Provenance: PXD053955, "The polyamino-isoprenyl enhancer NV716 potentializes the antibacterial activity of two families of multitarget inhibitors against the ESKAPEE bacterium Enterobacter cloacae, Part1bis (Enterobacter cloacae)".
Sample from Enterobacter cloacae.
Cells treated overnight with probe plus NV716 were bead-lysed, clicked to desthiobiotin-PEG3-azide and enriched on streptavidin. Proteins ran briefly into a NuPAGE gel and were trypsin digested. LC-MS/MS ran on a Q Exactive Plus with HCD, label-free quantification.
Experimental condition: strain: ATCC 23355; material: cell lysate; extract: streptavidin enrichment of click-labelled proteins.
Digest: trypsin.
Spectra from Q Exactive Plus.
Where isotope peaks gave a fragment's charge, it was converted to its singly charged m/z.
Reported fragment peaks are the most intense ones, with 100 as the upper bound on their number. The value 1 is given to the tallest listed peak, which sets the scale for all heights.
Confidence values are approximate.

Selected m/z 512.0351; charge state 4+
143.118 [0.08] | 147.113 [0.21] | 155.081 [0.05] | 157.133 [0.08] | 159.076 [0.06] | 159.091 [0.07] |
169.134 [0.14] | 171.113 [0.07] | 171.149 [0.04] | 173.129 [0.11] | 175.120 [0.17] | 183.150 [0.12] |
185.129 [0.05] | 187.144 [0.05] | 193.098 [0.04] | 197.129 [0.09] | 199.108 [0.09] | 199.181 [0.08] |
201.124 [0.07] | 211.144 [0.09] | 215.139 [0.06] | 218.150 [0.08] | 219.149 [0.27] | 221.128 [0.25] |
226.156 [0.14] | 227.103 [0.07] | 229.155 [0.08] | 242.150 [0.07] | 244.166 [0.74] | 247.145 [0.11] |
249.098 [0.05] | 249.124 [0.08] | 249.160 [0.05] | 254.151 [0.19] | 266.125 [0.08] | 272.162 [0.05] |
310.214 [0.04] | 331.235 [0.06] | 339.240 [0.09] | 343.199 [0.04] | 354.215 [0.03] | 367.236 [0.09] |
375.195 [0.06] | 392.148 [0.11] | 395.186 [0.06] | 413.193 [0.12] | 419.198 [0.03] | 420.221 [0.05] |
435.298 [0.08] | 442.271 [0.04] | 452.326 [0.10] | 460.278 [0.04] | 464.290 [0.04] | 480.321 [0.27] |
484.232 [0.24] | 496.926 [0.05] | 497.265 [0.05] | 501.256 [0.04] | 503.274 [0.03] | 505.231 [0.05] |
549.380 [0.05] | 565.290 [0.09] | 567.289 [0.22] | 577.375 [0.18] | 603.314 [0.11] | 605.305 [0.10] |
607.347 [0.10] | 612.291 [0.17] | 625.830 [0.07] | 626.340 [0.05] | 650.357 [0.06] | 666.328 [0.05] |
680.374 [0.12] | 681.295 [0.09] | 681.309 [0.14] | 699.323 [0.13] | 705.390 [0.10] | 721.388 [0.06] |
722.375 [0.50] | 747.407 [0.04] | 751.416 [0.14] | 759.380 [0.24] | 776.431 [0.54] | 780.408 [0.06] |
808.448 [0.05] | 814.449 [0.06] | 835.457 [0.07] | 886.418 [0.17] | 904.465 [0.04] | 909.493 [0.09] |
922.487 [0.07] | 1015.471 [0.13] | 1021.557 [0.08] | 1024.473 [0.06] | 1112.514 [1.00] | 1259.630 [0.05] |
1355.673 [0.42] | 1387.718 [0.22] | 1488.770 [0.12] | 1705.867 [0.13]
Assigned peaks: 147.113 y1; 244.166 y2; 751.416 y6; 808.448 y7; 909.493 y8; 565.290 y10(2+); 1355.673 y12; 171.113 b2; 367.236 b4; 480.321 b5; 577.375 b6; 226.156 y2-H2O; 835.457 b16-NH3(2+); 143.118 a2; 339.240 a4; 452.326 a5; 549.380 a6; 254.151 int GPV; 310.214 int PVL
Sequences that fit: {"LGPVLPLPEGYTGHVRDPK": "near certain"}
Mods: none | Error: +0.4 ppm | Share of listed intensity explained: 26% | Neutral mass: 2044.111 Da | Residues the ladder does not order: L1-G2, P3-V4, P8-E9, G10-Y11, H14-D17